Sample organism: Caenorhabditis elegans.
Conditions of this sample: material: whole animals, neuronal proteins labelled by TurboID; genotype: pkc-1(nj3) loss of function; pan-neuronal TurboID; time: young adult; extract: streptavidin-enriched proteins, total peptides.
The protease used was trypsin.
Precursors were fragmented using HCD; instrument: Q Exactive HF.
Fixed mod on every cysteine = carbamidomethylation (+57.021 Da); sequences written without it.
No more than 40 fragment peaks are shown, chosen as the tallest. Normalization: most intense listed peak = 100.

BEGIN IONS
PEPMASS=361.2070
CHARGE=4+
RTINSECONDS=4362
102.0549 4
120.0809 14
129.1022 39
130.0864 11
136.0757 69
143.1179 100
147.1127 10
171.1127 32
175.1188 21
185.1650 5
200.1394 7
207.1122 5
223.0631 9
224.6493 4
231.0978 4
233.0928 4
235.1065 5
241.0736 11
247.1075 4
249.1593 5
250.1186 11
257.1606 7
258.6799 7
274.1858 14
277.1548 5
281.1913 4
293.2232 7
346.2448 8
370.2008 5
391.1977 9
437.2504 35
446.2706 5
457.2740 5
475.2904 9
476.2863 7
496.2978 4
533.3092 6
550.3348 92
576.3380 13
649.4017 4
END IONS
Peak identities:
102.0549 → immonium E
129.1022 → y1-H2O+
130.0864 → y1-NH3+
136.0757 → immonium Y
147.1127 → y1+
346.2448 → y3+
370.2008 → y6++
391.1977 → internal LNY
457.2740 → y4-H2O+
475.2904 → y4+
476.2863 → b4+
576.3380 → y5+
Best hit: LKYALNYTEAKK, 99%
PTMs: none
Calculated mass: 1440.7977 Da
Precursor error: +0.9 ppm
Explained intensity: 30%
Protein match: Small ribosomal subunit protein eS4 (rps-4, Q9N3X2)
Observed mass: 1440.799 Da
Stretches of unproven order: L1-A4, L5-N6, A10-K11